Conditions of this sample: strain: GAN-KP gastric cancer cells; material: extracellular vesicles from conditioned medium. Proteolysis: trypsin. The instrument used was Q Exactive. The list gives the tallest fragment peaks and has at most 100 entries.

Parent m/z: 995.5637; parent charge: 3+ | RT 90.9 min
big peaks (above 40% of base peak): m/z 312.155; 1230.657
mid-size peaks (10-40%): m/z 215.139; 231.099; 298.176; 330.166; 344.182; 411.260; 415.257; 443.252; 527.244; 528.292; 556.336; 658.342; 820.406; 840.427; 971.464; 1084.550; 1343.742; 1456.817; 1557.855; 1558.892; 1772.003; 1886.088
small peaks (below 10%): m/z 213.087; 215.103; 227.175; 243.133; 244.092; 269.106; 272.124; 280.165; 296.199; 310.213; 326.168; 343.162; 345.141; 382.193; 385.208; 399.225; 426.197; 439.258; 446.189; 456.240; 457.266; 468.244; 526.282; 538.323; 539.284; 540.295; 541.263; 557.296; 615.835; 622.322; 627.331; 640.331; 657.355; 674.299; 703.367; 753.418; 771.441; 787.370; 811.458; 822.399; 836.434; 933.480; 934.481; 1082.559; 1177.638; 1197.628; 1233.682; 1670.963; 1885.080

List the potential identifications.
VTEILTTAGDVITLTIIPTVIYEHMIK
Assignment confidence: 99%

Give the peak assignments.
213.087 [internal TE-H2O]; 215.103 [internal DV]; 215.139 [internal LT]; 227.175 [internal IL]; 231.099 [internal TE]; 243.133 [internal EI]; 244.092 [internal AGD]; 269.106 [internal HM]; 272.124 [internal GDV]; 280.165 [internal PTV-H2O]; 298.176 [internal PTV]; 312.155 [b3-H2O]; 330.166 [b3]; 343.162 [internal AGDV]; 344.182 [internal TEI]; 345.141 [internal TAGD]; 382.193 [internal HMI]; 385.208 [internal GDVI]; 411.260 [internal IPTV]; 415.257 [a4]; 443.252 [b4]; 457.266 [internal TEIL]; 528.292 [y4]; 538.323 [b5-H2O]; 556.336 [b5]; 615.835 [y10++]; 703.367 [internal PTVIYE]; 811.458 [b8-H2O]; 820.406 [y6]; 933.480 [y7]; 1082.559 [b11-H2O]; 1230.657 [y10]; 1343.742 [y11]; 1456.817 [y12]; 1557.855 [y13]; 1670.963 [y14]; 1772.003 [y15]; 1885.080 [y16]

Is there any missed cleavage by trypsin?
There are none.

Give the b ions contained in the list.
b3, b4 and b5.